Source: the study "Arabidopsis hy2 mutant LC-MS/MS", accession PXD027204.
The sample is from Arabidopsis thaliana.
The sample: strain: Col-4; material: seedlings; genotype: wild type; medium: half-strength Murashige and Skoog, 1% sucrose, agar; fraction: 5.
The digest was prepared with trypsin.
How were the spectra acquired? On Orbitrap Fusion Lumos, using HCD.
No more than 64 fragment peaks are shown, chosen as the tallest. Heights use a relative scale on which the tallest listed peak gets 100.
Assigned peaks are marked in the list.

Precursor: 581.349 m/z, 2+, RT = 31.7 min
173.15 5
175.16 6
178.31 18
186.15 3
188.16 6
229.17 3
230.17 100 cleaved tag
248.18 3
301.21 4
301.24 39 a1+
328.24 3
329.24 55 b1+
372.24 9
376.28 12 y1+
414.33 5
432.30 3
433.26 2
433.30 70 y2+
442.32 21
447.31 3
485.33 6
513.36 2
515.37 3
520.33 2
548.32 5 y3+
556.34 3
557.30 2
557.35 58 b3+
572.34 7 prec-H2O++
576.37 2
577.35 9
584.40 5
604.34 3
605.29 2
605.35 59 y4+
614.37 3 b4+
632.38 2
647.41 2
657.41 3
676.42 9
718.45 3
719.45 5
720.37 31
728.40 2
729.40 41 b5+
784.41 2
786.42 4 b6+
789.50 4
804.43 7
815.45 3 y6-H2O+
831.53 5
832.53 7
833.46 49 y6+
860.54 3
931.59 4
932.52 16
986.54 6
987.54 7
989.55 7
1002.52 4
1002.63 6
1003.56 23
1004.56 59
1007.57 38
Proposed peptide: (tmt)-VVEGDGK(tmt), secure, 98%
Monoisotopic mass: 1160.6807 Da
Share of listed intensity explained: 57%
Bonds covered: 5 of 6
Taxon: Arabidopsis thaliana
Neutral mass: 1160.683 Da
Residues the ladder does not order: V2-E3